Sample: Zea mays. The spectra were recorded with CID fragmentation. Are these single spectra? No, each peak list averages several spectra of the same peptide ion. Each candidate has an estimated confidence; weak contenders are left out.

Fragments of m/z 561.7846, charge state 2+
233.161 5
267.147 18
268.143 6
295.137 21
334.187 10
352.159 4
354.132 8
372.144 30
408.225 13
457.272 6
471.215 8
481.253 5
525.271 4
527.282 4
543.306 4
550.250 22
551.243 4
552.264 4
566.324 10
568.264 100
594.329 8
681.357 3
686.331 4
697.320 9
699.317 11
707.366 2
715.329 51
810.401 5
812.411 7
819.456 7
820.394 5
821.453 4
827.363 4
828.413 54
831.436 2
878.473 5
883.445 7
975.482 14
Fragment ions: 372.144 y3, 471.215 y4, 568.264 y5, 715.329 y6, 828.413 y7, 295.137 b2, 408.225 b3, 975.482 b8, 354.132 y3-H2O, 550.250 y5-H2O, 697.320 y6-H2O, 810.401 y7-H2O, 267.147 a2, 334.187 internal-PVH, 457.272 internal-LFPV, 481.253 internal-FPVH
Match: FFLFPVHSE
Confidence: near certain, 99%
Monoisotopic mass: 1121.5546 Da
Bonds covered: 6 of 8